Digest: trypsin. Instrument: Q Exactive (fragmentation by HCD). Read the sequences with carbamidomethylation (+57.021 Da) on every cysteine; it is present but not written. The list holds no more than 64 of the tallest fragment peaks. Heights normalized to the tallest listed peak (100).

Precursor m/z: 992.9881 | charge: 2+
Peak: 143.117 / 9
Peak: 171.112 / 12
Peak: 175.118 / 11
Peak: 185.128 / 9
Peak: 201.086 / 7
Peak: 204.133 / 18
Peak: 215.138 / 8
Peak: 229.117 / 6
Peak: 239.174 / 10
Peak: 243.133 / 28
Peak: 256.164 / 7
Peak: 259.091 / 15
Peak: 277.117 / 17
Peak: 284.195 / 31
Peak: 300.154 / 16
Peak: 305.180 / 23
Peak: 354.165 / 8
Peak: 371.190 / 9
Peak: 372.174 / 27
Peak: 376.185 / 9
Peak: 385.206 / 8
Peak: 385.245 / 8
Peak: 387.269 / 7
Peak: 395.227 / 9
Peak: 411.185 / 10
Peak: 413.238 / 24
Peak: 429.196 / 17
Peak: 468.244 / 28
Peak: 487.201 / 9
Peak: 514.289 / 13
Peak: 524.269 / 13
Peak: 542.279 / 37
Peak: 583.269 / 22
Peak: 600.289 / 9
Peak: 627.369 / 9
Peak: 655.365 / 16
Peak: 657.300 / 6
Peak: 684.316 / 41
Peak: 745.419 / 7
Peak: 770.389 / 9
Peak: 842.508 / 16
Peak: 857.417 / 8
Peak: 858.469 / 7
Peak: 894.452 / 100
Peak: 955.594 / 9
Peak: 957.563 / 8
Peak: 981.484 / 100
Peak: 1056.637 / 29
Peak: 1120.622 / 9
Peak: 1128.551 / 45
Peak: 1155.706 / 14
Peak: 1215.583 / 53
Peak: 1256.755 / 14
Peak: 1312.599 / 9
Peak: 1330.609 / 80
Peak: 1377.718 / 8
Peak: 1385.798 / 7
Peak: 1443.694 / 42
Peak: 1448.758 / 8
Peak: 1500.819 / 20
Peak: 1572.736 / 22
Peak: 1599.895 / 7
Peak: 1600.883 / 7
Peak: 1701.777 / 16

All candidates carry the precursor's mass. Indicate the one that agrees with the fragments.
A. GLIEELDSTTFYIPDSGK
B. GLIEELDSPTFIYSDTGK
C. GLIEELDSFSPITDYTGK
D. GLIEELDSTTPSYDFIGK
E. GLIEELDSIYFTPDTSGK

Answer: C
In terms of matched b and y ions, the counts are 14 for A, 15 for B, 20 for C, 14 for D and 14 for E.

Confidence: 99%
Ions assigned:
- a2, 143.117
- b2, 171.112
- y2, 204.133
- internal IT, 215.138
- internal LD, 229.117
- internal IE, 243.133
- internal EE, 259.091
- b3, 284.195
- y3, 305.180
- internal IEE-18, 354.165
- internal IEE, 372.174
- a4, 385.245
- b4-18, 395.227
- b4, 413.238
- y4, 468.244
- internal EELD, 487.201
- b5-18, 524.269
- b5, 542.279
- y5, 583.269
- a6, 627.369
- b6, 655.365
- y12-17(2+), 657.300
- y6, 684.316
- b7, 770.389
- b8, 857.417
- y8, 894.452
- y9, 981.484
- y10, 1128.551
- y11, 1215.583
- y12-18, 1312.599
- y12, 1330.609
- y13, 1443.694
- y14, 1572.736
- y15, 1701.777